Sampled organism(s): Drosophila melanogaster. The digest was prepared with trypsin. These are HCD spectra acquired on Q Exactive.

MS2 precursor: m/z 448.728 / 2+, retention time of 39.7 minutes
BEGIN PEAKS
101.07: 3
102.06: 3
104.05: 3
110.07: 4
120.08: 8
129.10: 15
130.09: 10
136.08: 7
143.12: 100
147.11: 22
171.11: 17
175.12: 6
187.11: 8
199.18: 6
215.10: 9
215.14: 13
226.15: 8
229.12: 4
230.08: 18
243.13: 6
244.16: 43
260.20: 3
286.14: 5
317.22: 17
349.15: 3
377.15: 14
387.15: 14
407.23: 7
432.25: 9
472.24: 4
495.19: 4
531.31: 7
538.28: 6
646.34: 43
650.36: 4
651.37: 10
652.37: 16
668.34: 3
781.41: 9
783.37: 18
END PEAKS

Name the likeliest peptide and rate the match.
{"IDNFM[+15.9949]IK": "strong"}

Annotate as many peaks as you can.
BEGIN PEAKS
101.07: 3 unknown
102.06: 3 unknown
104.05: 3 imm(M)
110.07: 4 unknown
120.08: 8 imm(F)
129.10: 15 y1-H2O
130.09: 10 y1-NH3
136.08: 7 unknown
143.12: 100 unknown
147.11: 22 y1
171.11: 17 unknown
175.12: 6 unknown
187.11: 8 unknown
199.18: 6 unknown
215.10: 9 unknown
215.14: 13 unknown
226.15: 8 unknown
229.12: 4 b2
230.08: 18 unknown
243.13: 6 unknown
244.16: 43 unknown
260.20: 3 y2
286.14: 5 unknown
317.22: 17 unknown
349.15: 3 unknown
377.15: 14 unknown
387.15: 14 unknown
407.23: 7 y3
432.25: 9 unknown
472.24: 4 unknown
495.19: 4 unknown
531.31: 7 unknown
538.28: 6 unknown
646.34: 43 unknown
650.36: 4 unknown
651.37: 10 unknown
652.37: 16 unknown
668.34: 3 y5
781.41: 9 unknown
783.37: 18 y6
END PEAKS